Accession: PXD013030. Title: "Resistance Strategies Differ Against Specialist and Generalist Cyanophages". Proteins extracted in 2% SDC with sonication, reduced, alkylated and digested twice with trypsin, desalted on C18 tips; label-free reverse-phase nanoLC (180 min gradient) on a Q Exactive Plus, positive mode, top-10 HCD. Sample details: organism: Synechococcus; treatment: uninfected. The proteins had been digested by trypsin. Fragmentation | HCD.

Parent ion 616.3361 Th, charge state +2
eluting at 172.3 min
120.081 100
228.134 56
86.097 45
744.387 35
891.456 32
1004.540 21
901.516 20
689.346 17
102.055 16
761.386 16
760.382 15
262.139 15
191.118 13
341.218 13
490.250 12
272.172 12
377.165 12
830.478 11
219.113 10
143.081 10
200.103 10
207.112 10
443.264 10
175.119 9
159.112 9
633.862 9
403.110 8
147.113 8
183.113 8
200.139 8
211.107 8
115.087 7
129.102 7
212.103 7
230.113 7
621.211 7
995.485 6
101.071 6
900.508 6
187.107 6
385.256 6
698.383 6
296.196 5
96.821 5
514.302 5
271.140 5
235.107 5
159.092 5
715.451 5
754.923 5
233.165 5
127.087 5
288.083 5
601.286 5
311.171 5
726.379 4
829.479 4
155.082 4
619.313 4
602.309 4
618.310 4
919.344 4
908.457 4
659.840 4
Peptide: LNLFETELPR (99%)
Modifications: none
Elemental formula: C56H90N14O17
Monoisotopic mass: 1230.6608 Da
Mass error: -2.6 ppm
Matched intensity: 49%
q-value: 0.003
Order taken from the database: L1-N2, E5-T6
Labelled peaks: 86.097 L/I immonium, 102.055 E immonium, 120.081 F immonium, 175.119 y1+, 200.139 a2+, 211.107 b2-NH3+, 228.134 b2+, 272.172 y2+, 341.218 b3+, 385.256 y3+, 514.302 y4+, 726.379 y6-H2O+, 744.387 y6+, 891.456 y7+, 1004.540 y8+